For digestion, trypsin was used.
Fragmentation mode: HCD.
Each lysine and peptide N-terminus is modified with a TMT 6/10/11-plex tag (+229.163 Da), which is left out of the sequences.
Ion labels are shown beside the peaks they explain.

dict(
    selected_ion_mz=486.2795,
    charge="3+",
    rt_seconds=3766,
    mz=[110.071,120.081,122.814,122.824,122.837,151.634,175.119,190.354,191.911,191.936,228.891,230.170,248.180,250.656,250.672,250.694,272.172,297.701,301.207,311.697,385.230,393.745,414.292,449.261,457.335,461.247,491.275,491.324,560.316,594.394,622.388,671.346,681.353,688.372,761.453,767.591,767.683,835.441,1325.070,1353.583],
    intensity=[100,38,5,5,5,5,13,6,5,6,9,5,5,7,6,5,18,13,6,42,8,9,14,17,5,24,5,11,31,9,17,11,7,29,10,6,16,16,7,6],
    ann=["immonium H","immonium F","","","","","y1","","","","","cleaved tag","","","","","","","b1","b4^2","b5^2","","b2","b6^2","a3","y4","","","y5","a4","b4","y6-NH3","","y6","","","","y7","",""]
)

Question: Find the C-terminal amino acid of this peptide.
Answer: Arginine, i.e. R.

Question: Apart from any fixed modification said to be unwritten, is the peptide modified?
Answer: None to report.

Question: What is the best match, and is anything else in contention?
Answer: ALAHFQVTANR
Est. probability: 0.99

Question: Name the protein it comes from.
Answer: UDP-N-acetylmuramoyl-tripeptide--D-alanyl-D-alanine ligase (murF, A0AAP8J0K9), residues 308 to 318.

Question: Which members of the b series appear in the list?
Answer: b1, b2, b4, b5 and b6.